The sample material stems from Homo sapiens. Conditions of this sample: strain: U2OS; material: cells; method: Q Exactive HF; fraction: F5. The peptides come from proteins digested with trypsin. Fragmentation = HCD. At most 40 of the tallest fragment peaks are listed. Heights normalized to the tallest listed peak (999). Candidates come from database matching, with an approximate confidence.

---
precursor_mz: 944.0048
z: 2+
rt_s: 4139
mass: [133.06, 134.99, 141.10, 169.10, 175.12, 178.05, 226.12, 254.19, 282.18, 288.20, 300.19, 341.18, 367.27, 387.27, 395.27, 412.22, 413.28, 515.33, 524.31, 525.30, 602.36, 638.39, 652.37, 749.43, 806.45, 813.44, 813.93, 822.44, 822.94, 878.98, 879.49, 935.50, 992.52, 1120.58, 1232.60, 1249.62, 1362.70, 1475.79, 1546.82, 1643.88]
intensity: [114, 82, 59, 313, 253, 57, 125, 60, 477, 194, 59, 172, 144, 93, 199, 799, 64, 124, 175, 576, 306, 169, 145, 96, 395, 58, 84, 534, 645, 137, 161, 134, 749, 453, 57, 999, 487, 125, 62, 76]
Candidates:
* (+43.01)-SLPALIEQGEGFSQVLR	very high, 99%
Theoretical neutral mass: 1885.9898 Da | Share of listed intensity explained: 94% | Bonds covered: 16 of 16 | Protein: Kinetochore-associated protein NSL1 homolog (NSL1, Q96IY1) | Location: 190-206 | Measured neutral mass: 1885.995 Da | Residues the ladder does not order: none
Ions assigned: 175.12: y1; 288.20: y2; 387.27: y3; 515.33: y4; 602.36: y5; 749.43: y6; 806.45: y7; 935.50: y8; 992.52: y9; 1120.58: y10; 1249.62: y11; 1362.70: y12; 1475.79: y13; 1546.82: y14; 1643.88: y15; 822.44: y15^2; 878.98: y16^2; 341.18: b3; 412.22: b4; 525.30: b5; 638.39: b6; 1232.60: y11-17; 813.44: y15-18^2; 813.93: y15-17^2; 226.12: b2-18; 141.10: int(PA-28); 169.10: int(PA); 282.18: int(LPA); 395.27: int(LPAL); 524.31: int(PALIE); 652.37: int(PALIEQ); 822.94: y15^2+i; 879.49: y16^2+i